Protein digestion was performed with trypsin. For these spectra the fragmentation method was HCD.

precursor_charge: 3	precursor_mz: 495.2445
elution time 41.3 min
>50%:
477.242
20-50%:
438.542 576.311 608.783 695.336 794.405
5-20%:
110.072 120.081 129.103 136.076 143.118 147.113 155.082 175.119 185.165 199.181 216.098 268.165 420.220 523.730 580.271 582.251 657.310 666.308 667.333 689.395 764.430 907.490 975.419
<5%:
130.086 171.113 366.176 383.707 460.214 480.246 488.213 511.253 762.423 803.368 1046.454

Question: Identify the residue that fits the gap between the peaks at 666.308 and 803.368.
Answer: The gap amounts to 137.060; the matching residue is histidine (H) at residue mass 137.059.

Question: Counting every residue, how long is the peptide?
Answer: Peptide length = 15 residues.

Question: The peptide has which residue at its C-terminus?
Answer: Lysine, symbol K.

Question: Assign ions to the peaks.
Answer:
y1 +K 147.113
y4 +FGE 480.246
y6 +GE 666.308
y7 +H 803.368
y9 +GD 975.419
y9++ 488.213
y10 +A 1046.454
y10++ 523.730
y11++ +L 580.271
y12++ +G 608.783
y13++ +P 657.310
y13+++ 438.542
b2 +GL 171.113
b3 +P 268.165
y1-H2O 129.103
y1-NH3 130.086
a2 143.118
int PGLAGD 511.253
imm H 110.072
imm F 120.081

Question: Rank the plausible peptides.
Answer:
1) GLPGLAGDHGEFGEK - high, 99%